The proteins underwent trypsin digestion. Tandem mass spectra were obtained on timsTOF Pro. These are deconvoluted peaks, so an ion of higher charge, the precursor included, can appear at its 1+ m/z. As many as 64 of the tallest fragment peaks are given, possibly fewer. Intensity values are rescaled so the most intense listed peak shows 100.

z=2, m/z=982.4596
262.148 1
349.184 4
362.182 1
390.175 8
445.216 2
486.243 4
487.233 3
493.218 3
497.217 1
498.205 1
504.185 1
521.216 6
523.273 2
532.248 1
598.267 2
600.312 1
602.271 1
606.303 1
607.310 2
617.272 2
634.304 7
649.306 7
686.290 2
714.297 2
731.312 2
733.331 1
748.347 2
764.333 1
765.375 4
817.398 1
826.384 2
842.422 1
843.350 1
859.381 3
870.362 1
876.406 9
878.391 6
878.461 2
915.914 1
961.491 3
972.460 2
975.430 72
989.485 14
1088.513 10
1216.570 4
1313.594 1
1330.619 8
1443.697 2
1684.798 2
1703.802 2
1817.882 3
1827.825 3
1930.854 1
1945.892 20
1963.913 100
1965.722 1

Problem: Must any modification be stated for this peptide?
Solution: Nope.

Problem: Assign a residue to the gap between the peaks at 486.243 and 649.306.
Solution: Observed 163.063, residue mass 163.063, matched to tyrosine (Y).

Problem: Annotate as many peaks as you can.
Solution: y2 +SR 262.148, y3 +S 349.184, y4 +H 486.243, y5 +Y 649.306, y6 +D 764.333, y8 +PN 975.430, y9 +I 1088.513, y10 +Q 1216.570, y11 +N 1330.619, y12 +L 1443.697, b3 +FNQ 390.175, b4 +M 521.216, b5 +L 634.304, b6 +N 748.347, b7 +Q 876.406, b8 +I 989.485, y11-NH3 1313.594, y14-H2O 1684.798, b5-NH3 617.272, b6-NH3 731.312, b7-NH3 859.381, b8-NH3 972.460, a3 362.182, a8 961.491, prec 1963.913, internal-NQML 487.233

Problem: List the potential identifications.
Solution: FNQMLNQIPNDYHSSR 99%

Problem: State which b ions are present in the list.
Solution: b3, b4, b5, b6, b7 and b8.

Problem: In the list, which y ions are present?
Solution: y2, y3, y4, y5, y6, y8, y9, y10, y11 and y12.

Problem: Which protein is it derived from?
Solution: Collagen alpha-1(XII) chain (Col12a1, Q60847), residues 2925 to 2940.

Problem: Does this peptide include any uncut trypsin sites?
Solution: It has none.